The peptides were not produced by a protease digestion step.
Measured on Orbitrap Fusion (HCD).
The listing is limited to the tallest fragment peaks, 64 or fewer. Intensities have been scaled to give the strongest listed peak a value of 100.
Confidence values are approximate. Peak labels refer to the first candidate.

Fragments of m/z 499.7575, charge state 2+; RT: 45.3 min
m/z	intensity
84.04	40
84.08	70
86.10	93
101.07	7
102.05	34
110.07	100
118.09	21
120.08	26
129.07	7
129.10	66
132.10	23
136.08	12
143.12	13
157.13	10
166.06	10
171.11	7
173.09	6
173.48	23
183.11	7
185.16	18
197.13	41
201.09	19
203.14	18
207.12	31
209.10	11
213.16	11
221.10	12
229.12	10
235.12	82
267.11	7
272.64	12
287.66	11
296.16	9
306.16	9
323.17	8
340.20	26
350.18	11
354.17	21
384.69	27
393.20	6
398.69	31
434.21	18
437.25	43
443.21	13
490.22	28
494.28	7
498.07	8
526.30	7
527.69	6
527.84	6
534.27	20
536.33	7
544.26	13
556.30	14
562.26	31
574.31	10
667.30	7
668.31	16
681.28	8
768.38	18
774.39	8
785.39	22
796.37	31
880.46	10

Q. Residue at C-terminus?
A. L/I, leucine or isoleucine.

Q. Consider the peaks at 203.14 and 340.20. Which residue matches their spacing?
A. They sit 137.06 apart, and that matches histidine (H) (residue mass 137.06).

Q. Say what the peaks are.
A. y1 (132.10), y2 (203.14), y3 (340.20), y4 (437.25), y5 (574.31), y5²⁺ (287.66), y7 (774.39), b3 (296.16), b5 (562.26), b7 (796.37), b7²⁺ (398.69), b8²⁺ (434.21), a1 (84.04), a2 (197.13), a5 (534.27), a7 (768.38), int PHA (306.16), int HPHA (443.21), imm. L/I (86.10), imm. Q (101.07), imm. E (102.05), imm. H (110.07)

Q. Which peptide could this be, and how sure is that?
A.
1. (-17.03)-QLAEHPHAL (prob. 99%)

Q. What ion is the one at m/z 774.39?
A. The identity of the m/z 774.39 peak is y7: the last 7 residues (AEHPHAL), charge 1+.

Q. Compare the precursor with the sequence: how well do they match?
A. Theoretical m/z 499.7563; mass error +2.3 ppm.

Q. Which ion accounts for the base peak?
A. m/z 110.07 is identified as imm. H, representing the immonium ion of histidine.

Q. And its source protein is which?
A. 3'-5' exoribonuclease HELZ2 (HELZ2, Q9BYK8), residues 2024 to 2032.